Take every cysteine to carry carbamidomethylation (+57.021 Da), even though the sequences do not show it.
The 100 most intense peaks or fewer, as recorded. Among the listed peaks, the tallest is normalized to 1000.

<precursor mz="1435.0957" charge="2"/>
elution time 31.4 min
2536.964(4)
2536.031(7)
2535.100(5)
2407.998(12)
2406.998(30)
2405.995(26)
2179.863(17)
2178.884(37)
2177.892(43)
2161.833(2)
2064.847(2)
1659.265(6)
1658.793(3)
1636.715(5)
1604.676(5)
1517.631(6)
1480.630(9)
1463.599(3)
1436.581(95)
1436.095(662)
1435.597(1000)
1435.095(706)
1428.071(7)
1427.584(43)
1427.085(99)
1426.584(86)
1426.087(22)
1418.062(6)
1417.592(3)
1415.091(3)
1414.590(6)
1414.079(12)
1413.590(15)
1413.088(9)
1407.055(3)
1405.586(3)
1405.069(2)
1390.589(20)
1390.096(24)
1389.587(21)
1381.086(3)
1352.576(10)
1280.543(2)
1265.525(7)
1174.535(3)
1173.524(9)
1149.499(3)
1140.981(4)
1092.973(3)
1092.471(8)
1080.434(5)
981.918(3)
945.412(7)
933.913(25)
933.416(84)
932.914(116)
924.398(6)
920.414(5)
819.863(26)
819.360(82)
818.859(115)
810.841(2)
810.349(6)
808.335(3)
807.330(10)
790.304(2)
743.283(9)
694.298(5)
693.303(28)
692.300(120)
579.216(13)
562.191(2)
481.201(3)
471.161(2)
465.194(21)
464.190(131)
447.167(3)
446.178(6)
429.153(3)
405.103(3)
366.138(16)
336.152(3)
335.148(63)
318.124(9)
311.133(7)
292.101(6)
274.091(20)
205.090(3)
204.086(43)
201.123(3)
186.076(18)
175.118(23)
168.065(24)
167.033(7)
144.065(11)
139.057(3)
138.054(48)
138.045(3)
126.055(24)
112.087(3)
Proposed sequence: (pyro)-QAQCTNGFDLDRQSGQCLDIDECR
Confidence: high
Other candidates: none
Calculated monoisotopic mass: 2868.1861 Da
Precursor error: -3.2 ppm
Intensity explained: 88%
Species: Homo sapiens
Order taken from the database: Q1-Q3, F8-D9, L10-D11, G15-Q16
Annotated peaks: 1435.60 is parent^2+i; 1435.10 is parent^2; 1436.10 is parent^2+2i; 464.19 is y3; 692.30 is y5; 932.91 is y15^2; 818.86 is y13^2; 1427.09 is parent-NH3^2+i; 1426.58 is parent-NH3^2; 933.42 is y15^2+i; 819.36 is y13^2+i; 335.15 is y2; 1427.58 is parent-NH3^2+2i; 2177.89 is b19; 2178.88 is b19+i; 2407.00 is b21+i; 693.30 is y5+i; 2406.00 is b21; 819.86 is y13^2+2i; 933.91 is y15^2+2i; 175.12 is y1; 1426.09 is parent-H2O^2; 1389.59 is b12; 465.19 is y3+i; 1390.59 is b12+i; 579.22 is y4; 2408.00 is b21+2i; 1352.58 is y11; 807.33 is y6; 318.12 is y2-NH3; 743.28 is b7; 1480.63 is y12; 1092.47 is y18^2; 1265.53 is y10; 311.13 is b3; 924.40 is y15-NH3^2; 810.35 is y13-NH3^2; 446.18 is y3-H2O; 1517.63 is b13; 1604.68 is b14; 1636.72 is y13; 1080.43 is y8; 920.41 is y7; 1140.98 is y19-NH3^2; 447.17 is y3-NH3; 336.15 is y2+i; 1463.60 is y12-NH3; 1149.50 is y19^2; 981.92 is y16-NH3^2; 808.34 is y6+i; 405.10 is int DEC; 1092.97 is y18^2+i; 112.09 is Imm-R-NH3; 790.30 is y6-NH3; 562.19 is y4-NH3; 471.16 is b4

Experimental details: Material from Homo sapiens was analysed. The sample: material: urine; clinical group: healthy; extract: protein fraction (ultrafiltration retentate, digested); fraction: fraction 3-5; method: LC-MS/MS, Q Exactive. Which fragmentation method? HCD.